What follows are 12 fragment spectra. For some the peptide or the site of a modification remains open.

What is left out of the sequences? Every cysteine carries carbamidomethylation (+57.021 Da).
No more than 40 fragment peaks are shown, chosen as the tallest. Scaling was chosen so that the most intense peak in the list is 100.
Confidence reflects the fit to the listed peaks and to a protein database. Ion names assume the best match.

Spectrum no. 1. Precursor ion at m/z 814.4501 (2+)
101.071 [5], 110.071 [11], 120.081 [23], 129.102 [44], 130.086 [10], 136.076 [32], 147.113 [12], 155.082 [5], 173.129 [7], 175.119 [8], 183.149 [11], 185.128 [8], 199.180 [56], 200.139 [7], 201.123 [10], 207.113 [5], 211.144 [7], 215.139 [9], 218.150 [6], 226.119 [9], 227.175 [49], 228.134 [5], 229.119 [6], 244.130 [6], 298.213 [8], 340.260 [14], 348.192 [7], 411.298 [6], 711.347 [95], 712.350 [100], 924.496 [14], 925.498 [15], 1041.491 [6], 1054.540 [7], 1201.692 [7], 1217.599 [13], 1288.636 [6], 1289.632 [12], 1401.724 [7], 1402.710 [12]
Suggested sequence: unidentified

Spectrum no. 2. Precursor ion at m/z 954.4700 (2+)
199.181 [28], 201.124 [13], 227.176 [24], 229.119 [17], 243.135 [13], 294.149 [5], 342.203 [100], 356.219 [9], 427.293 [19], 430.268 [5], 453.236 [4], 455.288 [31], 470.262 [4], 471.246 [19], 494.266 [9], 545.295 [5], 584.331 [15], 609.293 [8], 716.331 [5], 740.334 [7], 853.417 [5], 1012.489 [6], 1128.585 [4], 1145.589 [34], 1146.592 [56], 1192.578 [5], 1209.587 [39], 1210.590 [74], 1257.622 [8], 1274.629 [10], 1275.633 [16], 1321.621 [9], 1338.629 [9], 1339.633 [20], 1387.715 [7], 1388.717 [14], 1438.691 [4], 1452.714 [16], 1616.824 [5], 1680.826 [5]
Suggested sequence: not identified

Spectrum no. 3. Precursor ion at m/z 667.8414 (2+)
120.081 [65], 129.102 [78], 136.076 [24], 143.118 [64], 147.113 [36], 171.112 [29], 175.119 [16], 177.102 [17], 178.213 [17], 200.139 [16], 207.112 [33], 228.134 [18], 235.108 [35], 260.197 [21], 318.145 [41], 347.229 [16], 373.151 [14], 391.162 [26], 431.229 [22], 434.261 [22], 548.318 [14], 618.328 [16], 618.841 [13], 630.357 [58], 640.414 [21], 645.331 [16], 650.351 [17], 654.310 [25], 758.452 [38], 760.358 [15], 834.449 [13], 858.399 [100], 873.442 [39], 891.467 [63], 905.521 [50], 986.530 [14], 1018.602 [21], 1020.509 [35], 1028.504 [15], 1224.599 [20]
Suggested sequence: unassigned

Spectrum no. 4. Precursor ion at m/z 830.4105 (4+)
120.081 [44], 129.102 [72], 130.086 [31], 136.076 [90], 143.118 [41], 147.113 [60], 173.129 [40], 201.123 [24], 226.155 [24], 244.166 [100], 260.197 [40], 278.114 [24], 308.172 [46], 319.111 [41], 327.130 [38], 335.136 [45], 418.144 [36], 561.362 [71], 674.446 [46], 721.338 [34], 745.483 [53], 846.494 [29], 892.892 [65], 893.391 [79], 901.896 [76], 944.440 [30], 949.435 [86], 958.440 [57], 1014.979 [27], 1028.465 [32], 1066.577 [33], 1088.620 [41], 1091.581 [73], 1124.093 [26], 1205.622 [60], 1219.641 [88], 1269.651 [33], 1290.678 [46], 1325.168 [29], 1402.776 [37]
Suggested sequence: unknown

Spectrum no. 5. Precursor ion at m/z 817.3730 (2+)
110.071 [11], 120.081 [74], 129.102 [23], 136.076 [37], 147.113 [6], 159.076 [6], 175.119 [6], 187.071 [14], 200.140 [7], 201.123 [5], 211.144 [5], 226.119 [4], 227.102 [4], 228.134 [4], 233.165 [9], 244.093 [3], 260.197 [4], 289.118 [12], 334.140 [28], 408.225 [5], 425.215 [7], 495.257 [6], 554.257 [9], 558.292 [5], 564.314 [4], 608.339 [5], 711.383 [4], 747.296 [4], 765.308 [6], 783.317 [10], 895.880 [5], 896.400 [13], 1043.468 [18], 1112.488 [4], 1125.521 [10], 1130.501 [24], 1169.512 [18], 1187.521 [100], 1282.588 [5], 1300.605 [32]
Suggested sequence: no confident match

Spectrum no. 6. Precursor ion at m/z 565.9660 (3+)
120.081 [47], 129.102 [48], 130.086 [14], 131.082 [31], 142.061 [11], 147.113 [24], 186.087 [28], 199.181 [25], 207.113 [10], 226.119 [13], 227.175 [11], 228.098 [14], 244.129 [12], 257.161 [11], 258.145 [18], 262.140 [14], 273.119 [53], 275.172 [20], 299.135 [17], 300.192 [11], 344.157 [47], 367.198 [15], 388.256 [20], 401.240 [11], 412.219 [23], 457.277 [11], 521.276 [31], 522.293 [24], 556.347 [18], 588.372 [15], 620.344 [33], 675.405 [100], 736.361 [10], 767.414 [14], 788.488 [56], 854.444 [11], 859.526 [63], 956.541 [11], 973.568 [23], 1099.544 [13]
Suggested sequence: no confident match

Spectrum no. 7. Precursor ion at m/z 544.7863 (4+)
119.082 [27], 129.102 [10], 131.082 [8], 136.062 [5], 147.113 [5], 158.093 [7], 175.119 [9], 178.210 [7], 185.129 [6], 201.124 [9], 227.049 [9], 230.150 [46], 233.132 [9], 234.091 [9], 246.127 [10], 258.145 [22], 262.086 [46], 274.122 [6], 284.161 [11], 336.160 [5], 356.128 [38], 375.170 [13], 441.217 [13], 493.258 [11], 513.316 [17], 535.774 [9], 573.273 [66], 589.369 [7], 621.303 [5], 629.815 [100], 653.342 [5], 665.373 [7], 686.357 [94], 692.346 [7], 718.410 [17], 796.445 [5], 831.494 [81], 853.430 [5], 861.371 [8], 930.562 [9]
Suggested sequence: unassigned

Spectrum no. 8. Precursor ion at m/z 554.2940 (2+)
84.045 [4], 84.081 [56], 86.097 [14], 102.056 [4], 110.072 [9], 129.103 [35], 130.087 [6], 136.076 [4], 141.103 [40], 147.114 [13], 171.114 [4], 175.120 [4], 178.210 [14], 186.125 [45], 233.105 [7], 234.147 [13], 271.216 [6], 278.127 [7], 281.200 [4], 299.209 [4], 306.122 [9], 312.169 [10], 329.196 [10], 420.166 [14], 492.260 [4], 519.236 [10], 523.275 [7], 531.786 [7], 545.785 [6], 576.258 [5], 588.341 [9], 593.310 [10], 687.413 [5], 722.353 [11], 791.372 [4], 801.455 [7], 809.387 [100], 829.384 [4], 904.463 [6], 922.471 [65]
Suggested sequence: no peptide assigned

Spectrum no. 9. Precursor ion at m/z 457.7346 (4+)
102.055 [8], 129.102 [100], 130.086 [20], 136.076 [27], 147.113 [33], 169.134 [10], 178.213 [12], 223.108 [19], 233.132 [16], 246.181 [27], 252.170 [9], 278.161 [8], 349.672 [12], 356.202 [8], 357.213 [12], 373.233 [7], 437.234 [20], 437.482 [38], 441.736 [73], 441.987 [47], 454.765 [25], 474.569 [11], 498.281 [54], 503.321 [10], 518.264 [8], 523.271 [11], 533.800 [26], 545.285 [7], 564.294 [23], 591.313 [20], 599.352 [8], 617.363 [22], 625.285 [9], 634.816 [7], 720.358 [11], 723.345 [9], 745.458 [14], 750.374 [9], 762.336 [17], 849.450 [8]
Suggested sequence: no reliable match

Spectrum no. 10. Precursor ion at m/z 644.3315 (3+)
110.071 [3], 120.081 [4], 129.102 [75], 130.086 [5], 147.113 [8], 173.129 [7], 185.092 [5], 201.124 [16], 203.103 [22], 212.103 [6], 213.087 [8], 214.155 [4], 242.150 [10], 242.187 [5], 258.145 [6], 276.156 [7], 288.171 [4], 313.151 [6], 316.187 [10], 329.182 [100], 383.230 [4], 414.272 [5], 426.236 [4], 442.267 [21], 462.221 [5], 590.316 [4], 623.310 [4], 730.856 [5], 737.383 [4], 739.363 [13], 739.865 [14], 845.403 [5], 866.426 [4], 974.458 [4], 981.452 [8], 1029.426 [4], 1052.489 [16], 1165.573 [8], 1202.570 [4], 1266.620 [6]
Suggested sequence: unknown

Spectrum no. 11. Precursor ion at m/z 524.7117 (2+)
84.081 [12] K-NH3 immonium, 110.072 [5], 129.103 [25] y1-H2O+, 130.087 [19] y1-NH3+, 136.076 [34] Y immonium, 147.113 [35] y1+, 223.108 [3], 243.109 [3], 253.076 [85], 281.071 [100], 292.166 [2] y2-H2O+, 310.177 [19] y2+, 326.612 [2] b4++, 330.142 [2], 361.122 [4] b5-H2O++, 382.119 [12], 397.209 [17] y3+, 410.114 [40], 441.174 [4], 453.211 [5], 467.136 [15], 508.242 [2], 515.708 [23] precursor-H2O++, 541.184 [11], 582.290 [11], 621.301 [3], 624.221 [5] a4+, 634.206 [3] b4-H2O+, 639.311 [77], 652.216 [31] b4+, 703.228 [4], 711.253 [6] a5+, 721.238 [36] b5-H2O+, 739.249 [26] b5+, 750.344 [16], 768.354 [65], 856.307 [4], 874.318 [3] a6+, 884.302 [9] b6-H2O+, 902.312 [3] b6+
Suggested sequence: KIY(+79.97)S(+79.97)SYK [confident, 98%]
Mods: phosphorylation on Y3 and phosphorylation on S4
Precursor mass error: +0.9 ppm

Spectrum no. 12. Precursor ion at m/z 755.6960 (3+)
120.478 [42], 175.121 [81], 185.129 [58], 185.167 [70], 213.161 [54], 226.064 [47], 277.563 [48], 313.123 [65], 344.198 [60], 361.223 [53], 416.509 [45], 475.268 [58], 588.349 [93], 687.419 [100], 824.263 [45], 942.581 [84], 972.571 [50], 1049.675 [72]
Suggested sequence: none found

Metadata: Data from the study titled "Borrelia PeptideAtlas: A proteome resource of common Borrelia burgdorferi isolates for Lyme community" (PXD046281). Sample: Borreliella burgdorferi. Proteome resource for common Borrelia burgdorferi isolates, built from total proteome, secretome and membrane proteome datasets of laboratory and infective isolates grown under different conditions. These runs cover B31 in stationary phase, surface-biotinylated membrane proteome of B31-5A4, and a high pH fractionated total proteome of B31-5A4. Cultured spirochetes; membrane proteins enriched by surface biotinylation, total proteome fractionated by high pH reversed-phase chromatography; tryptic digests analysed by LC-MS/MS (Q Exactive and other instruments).